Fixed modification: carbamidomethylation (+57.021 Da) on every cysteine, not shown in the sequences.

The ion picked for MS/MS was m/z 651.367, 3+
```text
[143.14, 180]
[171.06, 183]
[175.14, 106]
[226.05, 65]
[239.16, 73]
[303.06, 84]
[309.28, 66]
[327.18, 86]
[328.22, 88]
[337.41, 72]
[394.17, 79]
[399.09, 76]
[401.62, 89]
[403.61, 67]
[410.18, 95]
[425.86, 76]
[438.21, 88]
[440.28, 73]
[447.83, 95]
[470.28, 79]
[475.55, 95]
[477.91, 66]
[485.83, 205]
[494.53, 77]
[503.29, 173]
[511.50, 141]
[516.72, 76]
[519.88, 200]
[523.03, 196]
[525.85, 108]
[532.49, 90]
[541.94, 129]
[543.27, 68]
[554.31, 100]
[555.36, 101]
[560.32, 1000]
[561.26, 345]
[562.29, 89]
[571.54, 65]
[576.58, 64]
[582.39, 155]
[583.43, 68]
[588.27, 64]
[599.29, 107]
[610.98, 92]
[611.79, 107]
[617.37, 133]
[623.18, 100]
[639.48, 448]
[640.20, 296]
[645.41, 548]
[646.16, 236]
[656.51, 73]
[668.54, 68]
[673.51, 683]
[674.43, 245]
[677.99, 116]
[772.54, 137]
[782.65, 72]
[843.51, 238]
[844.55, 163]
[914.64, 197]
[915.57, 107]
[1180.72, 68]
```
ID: GLLDAEPQTLAAVIGTVQR - 99%
Modified residues: none | Chemical formula: C85H146N24O28 | Calculated mass: 1951.0738 Da | Bond coverage: 12 of 18 | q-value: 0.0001 | From protein: HIT family protein (BK022_20200, A0A1S1P5V0) | Residues: 53-71 | Neutral mass: 1951.079 Da
Peak identities:
ion	m/z
a2	143.14
b2	171.06
y1	175.14
y2	303.06
y6^2+	337.41
b4	399.09
b5	470.28
y4	503.29
b10^2+	519.88
y5-17	543.27
b11^2+	555.36
y5	560.32
y5 13C	561.26
b6	599.29
prec-18^3+	645.41
y6	673.51
y6 13C	674.43
y7	772.54
y8	843.51
y8 13C	844.55
y9	914.64
y9 13C	915.57
b12	1180.72

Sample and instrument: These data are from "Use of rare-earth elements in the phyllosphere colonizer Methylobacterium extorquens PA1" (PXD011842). In terms of species, the sample is from Methylorubrum extorquens PA1. Conditions of this sample: strain: PA1; material: bacterial cells; setting: in planta (Arabidopsis thaliana phyllosphere). Peptides were generated by digestion with trypsin. Recorded with HCD fragmentation (instrument: Orbitrap Fusion). Low-resolution MS/MS; allow 0.5 m/z on fragment masses.